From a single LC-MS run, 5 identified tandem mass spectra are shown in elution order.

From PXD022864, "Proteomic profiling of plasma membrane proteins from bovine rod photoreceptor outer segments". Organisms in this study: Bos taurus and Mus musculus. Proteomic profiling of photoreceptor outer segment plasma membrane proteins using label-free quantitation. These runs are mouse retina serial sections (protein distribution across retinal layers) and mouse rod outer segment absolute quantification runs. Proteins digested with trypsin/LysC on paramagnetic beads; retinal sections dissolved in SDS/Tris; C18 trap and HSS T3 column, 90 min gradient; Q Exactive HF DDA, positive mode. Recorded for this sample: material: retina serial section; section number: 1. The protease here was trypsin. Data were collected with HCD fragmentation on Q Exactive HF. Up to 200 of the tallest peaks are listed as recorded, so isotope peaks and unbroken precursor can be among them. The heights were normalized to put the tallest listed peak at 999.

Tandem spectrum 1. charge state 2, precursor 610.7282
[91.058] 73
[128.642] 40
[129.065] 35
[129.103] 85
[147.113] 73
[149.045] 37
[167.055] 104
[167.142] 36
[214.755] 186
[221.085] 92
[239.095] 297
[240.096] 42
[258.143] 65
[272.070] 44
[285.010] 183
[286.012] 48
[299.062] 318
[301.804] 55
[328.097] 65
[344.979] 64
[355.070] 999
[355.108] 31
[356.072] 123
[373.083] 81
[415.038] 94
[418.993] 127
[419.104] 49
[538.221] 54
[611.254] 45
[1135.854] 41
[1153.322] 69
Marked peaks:
y1-18 129.103
y1 147.113
y2-17 258.143
b2 272.070
b3-64 355.108
b3 419.104
Possible identities:
1. (-17.03)-QC(+57.02)M(+15.99)QDM(+15.99)HQK	0.90
Formula: C46H73N15O18S3 | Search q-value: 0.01

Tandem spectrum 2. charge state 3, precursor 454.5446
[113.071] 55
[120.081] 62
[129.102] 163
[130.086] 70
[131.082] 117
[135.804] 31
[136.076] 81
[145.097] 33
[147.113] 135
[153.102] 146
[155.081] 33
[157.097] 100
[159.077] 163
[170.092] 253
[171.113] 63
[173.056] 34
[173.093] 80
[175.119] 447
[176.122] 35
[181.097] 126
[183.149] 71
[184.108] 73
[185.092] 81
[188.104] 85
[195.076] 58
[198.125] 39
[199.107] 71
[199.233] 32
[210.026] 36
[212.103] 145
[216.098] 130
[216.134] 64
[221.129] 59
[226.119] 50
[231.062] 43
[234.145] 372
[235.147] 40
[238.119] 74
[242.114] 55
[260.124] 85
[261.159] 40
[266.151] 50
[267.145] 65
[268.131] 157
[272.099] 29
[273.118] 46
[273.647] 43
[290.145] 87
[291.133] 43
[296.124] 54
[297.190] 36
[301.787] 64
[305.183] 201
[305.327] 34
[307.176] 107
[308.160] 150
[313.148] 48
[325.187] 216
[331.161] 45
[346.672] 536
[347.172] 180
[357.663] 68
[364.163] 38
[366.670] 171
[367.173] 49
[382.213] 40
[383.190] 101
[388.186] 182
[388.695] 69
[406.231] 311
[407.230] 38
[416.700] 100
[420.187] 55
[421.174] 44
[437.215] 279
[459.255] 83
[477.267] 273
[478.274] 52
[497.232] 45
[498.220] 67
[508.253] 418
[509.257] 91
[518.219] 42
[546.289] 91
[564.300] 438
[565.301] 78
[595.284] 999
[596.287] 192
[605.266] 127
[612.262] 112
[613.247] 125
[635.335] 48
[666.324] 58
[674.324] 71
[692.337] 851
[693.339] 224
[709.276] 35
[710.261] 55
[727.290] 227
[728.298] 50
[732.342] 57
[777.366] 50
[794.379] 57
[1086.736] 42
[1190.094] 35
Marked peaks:
y1-18 129.102
y1-17 130.086
y1 147.113
a2 184.108
b2-17 195.076
b2 212.103
y2-18 216.134
y2 234.145
y2 iso1 235.147
internal-SAT-18 242.114
internal-SAT 260.124
y6-18^2 273.647
a3 297.190
y3 305.183
b3-18 307.176
b3-17 308.160
b3 325.187
internal-ASAT 331.161
b4 382.213
internal-PLGD 383.190
y4 406.231
y5-18 459.255
y5 477.267
y5 iso1 478.274
b5 497.232
internal-PLGDD 498.220
y6-18 546.289
y6 564.300
y6 iso1 565.301
b6 612.262
internal-PLGDDD 613.247
y7 635.335
b7-18 709.276
b7-17 710.261
b7 727.290
b7 iso1 728.298
Possible identities:
1. NPLGDDDASATASK	0.99
Formula: C54H88N16O25 | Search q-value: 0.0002
Probably co-isolated: GGTPSAFDR (2+), giving y1 175.119, b3 216.098, y2 290.145, b4 313.148, y3 437.215, y4 508.253, y5 595.284, y6 692.337

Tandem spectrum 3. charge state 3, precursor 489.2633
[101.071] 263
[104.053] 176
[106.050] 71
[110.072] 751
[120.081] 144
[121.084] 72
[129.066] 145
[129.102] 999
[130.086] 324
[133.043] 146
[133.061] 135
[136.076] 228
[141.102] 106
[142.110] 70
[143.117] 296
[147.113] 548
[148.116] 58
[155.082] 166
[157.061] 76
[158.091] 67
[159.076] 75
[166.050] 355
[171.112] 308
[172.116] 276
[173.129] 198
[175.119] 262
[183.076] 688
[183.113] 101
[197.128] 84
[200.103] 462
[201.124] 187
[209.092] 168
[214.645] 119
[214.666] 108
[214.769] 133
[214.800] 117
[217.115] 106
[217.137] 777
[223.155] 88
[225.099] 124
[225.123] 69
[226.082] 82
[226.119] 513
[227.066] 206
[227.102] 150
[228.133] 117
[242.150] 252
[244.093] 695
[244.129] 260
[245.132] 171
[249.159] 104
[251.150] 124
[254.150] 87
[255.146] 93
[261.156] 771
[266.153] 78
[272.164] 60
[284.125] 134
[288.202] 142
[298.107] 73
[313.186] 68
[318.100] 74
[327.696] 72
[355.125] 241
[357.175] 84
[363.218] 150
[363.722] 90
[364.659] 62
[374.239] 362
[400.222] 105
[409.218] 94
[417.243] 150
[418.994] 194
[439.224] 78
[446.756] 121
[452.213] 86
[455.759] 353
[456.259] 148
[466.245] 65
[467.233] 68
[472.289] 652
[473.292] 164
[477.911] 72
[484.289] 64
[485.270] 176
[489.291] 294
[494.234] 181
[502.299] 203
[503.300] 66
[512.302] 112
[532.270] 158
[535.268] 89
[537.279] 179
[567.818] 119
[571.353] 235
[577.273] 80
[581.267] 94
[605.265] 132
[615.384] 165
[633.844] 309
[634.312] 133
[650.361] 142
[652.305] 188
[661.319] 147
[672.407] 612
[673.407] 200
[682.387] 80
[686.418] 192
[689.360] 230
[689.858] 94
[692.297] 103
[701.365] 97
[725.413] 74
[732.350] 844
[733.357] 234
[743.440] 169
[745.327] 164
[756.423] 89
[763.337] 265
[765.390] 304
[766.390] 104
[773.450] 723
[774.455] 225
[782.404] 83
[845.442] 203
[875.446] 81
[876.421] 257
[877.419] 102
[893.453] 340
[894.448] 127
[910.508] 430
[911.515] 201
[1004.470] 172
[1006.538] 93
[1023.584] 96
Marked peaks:
imm(Q) 101.071
imm(H) 110.072
y1-18 129.102
y1-17 130.086
y1 147.113
y1 iso1 148.116
b2-17 183.076
b2 200.103
y2-17 244.129
y2 261.156
b3-17 298.107
internal-ALQ 313.186
internal-DQL 357.175
y3 374.239
internal-SALQ 400.222
internal-LHSA 409.218
y8-18^2 446.756
y8^2 455.759
y8^2 iso1 456.259
y4-18 484.289
y4-17 485.270
internal-DQLH 494.234
y4 502.299
y4 iso1 503.300
y9^2 512.302
y10-17^2 567.818
y5 615.384
y11^2 633.844
y6 686.418
y12-17^2 689.360
y12-17^2 iso1 689.858
y7-17 756.423
b7-17 763.337
y7 773.450
y7 iso1 774.455
y8 910.508
y8 iso1 911.515
y9 1023.584
Possible identities:
1. AQDQLHSALQLNK	0.99
Formula: C62H104N20O21 | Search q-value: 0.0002
Probably co-isolated: MLAEDELR (2+), giving y1 175.119, b2 245.132, y2 288.202, y3 417.243, y4 532.270, y5 661.319, y6 732.350, y7 845.442

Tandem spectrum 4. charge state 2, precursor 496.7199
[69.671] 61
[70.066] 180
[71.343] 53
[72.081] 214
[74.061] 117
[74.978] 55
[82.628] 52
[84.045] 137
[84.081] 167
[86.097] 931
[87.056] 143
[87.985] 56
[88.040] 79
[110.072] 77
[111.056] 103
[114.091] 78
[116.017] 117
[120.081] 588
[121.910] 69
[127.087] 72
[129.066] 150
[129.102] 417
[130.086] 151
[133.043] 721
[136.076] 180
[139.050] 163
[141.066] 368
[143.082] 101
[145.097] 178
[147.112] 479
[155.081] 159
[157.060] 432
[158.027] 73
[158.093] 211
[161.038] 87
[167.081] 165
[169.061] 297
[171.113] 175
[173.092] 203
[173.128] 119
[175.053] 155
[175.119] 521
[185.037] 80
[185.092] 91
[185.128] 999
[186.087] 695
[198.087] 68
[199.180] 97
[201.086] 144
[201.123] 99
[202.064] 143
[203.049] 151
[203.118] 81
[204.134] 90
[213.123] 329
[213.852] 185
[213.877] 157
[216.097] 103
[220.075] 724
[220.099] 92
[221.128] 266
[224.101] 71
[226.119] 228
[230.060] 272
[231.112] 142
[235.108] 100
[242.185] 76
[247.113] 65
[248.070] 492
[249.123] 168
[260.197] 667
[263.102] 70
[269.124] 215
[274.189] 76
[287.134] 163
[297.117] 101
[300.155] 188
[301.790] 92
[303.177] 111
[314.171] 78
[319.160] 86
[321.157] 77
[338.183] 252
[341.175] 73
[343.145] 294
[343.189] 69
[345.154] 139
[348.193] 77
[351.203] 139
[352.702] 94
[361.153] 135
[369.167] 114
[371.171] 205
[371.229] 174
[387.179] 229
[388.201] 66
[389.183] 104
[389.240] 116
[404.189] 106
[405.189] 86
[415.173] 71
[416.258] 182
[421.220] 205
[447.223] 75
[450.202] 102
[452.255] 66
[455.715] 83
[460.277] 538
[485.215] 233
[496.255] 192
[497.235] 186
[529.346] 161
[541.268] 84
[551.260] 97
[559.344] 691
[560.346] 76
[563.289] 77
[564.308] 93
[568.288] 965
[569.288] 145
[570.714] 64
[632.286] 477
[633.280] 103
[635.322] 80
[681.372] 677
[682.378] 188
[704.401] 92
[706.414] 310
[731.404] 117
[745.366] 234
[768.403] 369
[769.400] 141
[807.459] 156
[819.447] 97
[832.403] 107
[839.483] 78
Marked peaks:
imm(L/I) 86.097
imm(F) 120.081
a1 133.043
imm(Y) 136.076
y1-17 158.093
y1 175.119
a2 220.075
b2-18 230.060
b2 248.070
y2-17 321.157
y2 338.183
b3-18 343.145
internal-SLF 348.193
b3 361.153
y3-64 421.220
y3 485.215
y4-64 568.288
y4-64 iso1 569.288
y4 632.286
y5-64 681.372
y5-64 iso1 682.378
y5 745.366
y6-64 768.403
y6-64 iso1 769.400
y6 832.403
Possible identities:
1. C(+57.02)SLFM(+15.99)YR	0.99
Formula: C43H65N11O12S2 | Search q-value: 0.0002
Probably co-isolated: ANTFVAELK (2+), giving y1 147.112, b2 186.087, y2 260.197, b3 287.134, y3 389.240, y4 460.277, y5 559.344, y6 706.414, y7 807.459

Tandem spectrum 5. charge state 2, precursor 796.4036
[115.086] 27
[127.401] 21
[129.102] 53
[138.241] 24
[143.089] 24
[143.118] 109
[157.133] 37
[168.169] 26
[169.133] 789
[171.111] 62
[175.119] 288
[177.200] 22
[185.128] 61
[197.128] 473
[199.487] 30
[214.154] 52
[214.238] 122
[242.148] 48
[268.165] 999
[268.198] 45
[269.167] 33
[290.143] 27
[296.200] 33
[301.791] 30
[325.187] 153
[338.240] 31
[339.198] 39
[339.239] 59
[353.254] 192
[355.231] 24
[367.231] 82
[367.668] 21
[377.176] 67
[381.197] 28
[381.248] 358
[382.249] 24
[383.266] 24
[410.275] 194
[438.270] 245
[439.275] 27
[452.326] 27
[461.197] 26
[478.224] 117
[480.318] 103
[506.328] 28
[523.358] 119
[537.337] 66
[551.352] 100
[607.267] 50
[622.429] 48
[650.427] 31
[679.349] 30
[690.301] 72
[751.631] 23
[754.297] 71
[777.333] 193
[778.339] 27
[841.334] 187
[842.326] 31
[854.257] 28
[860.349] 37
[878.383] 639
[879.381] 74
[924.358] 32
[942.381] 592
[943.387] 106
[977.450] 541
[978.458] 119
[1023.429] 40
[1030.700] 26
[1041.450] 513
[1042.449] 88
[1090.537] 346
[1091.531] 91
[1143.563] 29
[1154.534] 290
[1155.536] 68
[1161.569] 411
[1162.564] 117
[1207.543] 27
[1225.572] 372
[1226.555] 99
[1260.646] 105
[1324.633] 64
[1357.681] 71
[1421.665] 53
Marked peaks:
a2 143.118
internal-AL-28 157.133
internal-PV-28 169.133
b2 171.111
y1 175.119
internal-AL 185.128
internal-PV 197.128
b3 268.165
b3 iso1 269.167
y2 290.143
a4 339.239
b4 367.231
y3 377.176
internal-LPVA 381.248
internal-LPVA iso1 382.249
internal-VALV 383.266
a5 410.275
b5 438.270
b5 iso1 439.275
y4-17 461.197
y4 478.224
internal-PVALV 480.318
a6 523.358
b6 551.352
y5 607.267
a7 622.429
b7 650.427
y6-64 690.301
y6 754.297
y7-64 777.333
y7-64 iso1 778.339
y7 841.334
y8-64 878.383
y8-64 iso1 879.381
y8 942.381
y8 iso1 943.387
y9-64 977.450
y9-64 iso1 978.458
y9-18 1023.429
y9 1041.450
y9 iso1 1042.449
y10-64 1090.537
y10-64 iso1 1091.531
y10 1154.534
y10 iso1 1155.536
y11-64 1161.569
y11-64 iso1 1162.564
y11 1225.572
y12-64 1260.646
y12 1324.633
Possible identities:
1. GLPVALVTSM(+15.99)ETSDR	0.99
Formula: C66H114N18O25S | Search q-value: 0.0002